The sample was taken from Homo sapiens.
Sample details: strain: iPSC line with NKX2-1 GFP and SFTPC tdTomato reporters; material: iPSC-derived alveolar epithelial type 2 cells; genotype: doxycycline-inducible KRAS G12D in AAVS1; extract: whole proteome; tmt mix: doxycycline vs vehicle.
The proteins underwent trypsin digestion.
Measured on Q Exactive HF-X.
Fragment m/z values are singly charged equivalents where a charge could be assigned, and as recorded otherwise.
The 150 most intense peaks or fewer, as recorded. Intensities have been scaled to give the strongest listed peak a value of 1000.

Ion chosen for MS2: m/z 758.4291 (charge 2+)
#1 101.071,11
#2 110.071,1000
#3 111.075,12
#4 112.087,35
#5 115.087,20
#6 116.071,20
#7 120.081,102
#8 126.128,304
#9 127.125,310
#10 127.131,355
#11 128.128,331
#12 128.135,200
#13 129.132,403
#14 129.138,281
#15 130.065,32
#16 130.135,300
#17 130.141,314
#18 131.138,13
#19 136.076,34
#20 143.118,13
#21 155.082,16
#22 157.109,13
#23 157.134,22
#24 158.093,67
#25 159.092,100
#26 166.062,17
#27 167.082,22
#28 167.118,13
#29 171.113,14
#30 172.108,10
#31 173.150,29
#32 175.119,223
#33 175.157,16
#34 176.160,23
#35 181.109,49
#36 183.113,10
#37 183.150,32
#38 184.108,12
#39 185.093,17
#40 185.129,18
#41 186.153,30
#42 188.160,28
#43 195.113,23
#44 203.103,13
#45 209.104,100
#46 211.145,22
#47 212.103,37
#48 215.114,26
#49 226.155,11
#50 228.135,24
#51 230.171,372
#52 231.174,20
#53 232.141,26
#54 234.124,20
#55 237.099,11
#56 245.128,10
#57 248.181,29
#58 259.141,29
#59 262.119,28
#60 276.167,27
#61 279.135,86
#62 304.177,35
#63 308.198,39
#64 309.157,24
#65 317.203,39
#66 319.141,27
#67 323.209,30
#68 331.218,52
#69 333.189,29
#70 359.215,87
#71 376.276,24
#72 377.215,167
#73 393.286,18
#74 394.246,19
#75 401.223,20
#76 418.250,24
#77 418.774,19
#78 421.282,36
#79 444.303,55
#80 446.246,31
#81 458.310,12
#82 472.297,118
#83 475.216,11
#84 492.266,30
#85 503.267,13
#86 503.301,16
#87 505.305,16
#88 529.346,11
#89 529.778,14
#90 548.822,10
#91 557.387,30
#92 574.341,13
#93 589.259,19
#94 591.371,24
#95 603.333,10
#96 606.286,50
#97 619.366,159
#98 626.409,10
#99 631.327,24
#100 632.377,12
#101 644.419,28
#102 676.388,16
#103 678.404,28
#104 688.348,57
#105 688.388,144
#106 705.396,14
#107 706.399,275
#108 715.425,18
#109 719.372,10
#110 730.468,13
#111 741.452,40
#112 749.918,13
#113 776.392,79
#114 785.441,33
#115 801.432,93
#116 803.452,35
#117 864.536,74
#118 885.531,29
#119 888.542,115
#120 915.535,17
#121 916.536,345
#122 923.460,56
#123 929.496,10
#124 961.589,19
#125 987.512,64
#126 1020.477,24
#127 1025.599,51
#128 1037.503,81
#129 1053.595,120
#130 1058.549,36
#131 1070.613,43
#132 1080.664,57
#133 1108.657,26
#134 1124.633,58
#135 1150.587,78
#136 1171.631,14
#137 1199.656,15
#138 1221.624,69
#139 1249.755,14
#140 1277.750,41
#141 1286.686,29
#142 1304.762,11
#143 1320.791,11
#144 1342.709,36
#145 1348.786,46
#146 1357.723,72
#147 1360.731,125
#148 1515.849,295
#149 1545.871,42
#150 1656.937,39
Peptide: (tmt)-SEGQGIWALLGR (prob. 90%)
PTMs: a TMT 6/10/11-plex tag on the N-terminus; Formula: C65[13C]4H111N18[15N]O19; Precursor mass error: +1.9 ppm; Bond coverage: 11 of 11; From protein: PHD finger protein 14 (PHF14, O94880); Residues the ladder does not order: none
Peaks accounted for: 175.119 = y1+, 232.141 = y2+, 458.310 = y4+, 529.346 = y5+, 715.425 = y6+, 885.531 = y8+, 1070.613 = y10+, 1199.656 = y11+, 317.203 = b1+, 446.246 = b2+, 503.267 = b3+, 631.327 = b4+, 688.348 = b5+, 801.432 = b6+, 987.512 = b7+, 1058.549 = b8+, 1171.631 = b9+, 157.109 = y1-H2O+, 158.093 = y1-NH3+, 215.114 = y2-NH3+, 1053.595 = y10-NH3+, 418.250 = a2+, 603.333 = a4+, 749.918 = precursor-NH3++, 1515.849 = precursor+, 101.071 = immonium Q, 112.087 = immonium R-NH3, 159.092 = immonium W, 230.171 = intact tag, 126.128 = tag reporter, 127.125 = tag reporter, 127.131 = tag reporter, 128.128 = tag reporter, 128.135 = tag reporter, 129.132 = tag reporter, 129.138 = tag reporter, 130.135 = tag reporter, 130.141 = tag reporter, 131.138 = tag reporter, 231.174 = intact tag iso1